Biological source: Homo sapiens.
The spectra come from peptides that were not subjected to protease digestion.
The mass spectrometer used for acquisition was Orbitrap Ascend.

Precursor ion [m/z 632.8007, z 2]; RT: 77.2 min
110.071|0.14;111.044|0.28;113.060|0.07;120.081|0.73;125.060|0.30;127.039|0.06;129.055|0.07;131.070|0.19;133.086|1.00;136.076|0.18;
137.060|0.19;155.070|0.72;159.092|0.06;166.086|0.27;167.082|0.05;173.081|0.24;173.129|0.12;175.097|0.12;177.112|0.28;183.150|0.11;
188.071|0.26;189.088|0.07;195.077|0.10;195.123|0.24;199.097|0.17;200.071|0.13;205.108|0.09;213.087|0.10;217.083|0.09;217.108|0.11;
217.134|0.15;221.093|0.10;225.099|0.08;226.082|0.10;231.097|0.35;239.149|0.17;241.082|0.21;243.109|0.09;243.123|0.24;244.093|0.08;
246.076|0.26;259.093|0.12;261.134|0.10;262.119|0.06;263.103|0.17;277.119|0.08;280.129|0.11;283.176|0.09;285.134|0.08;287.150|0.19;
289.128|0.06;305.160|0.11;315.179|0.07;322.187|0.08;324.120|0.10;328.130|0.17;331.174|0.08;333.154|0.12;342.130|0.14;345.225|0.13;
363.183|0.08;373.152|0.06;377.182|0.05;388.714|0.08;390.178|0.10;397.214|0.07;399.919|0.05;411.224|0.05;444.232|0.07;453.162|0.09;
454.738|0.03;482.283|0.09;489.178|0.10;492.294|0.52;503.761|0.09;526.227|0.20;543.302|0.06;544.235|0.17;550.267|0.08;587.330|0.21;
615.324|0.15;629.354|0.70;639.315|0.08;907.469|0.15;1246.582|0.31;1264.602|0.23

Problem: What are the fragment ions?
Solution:
166.086 y1
322.187 y2
492.294 y4
629.354 y5
315.179 y5 2+
388.714 y6 2+
503.761 y8 2+
259.093 b2
489.178 b4
550.267 b9 2+
305.160 y2-NH3
444.232 y7-H2O 2+
241.082 b2-H2O
342.130 b3-H2O
231.097 a2
1264.602 precursor
110.071 immonium H
120.081 immonium F

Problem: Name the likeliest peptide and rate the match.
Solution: {"EETEFHGLRF": "high"}

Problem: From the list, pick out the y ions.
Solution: y1, y2, y4, y5, y6 and y8.

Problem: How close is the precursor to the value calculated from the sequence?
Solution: With a calculated m/z of 632.8015, the error comes to -1.2 ppm.

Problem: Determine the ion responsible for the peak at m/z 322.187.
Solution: m/z 322.187 = y2; the last 2 residues (RF), charge 1+.